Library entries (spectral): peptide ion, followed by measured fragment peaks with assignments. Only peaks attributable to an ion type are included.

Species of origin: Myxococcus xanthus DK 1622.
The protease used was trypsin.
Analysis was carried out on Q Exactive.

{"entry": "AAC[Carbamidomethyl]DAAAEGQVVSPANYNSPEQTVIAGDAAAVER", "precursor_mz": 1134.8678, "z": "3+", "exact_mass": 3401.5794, "ions": {"276.064": [7, "internal C[Carbamidomethyl]D"],"283.139": [8, "internal PAN"],"285.155": [7, "internal GQV"],"304.160": [23, "y2"],"347.102": [10, "internal AC[Carbamidomethyl]D"],"355.161": [17, "internal PEQ"],"403.228": [12, "y3"],"418.138": [12, "b4"],"456.210": [7, "internal PEQT"],"474.269": [20, "y4"],"489.176": [20, "b5"],"542.201": [8, "b6-H2O"],"545.302": [14, "y5"],"555.276": [7, "internal PEQTV"],"560.212": [26, "b6"],"613.231": [6, "b7-H2O"],"616.342": [43, "y6"],"631.249": [22, "b7"],"647.278": [14, "internal PANYNS"],"731.374": [13, "y7"],"760.288": [21, "b8"],"788.389": [88, "y8"],"817.311": [6, "b9"],"859.426": [93, "y9"],"945.372": [22, "b10"],"972.510": [100, "y10"],"1027.425": [7, "b11-NH3"],"1044.444": [36, "b11"],"1071.587": [37, "y11"],"1087.033": [14, "y21++"],"1122.036": [8, "y22-NH3++"],"1126.500": [7, "b12-NH3"],"1130.540": [9, "y22++"],"1131.045": [16, "y22++ M+1"],"1143.510": [27, "b12"],"1172.633": [30, "y12"],"1213.530": [7, "b13-NH3"],"1230.543": [10, "b13"],"1300.695": [12, "y13"],"1429.706": [7, "y14"],"1526.779": [61, "y15"],"1613.816": [18, "y16"],"1727.860": [10, "y17"],"1728.859": [18, "y17 M+1"]}}
How sure: confident

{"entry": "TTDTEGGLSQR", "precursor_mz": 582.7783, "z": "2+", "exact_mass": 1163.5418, "ions": {"112.088": [21, "immonium R-NH3"],"175.106": [70, "a2"],"175.119": [45, "y1"],"185.093": [42, "b2-H2O"],"203.102": [51, "b2"],"300.120": [20, "b3-H2O"],"390.210": [39, "y3"],"617.337": [100, "y6"],"746.378": [45, "y7"],"847.425": [41, "y8"],"962.450": [78, "y9"]}}
How sure: confident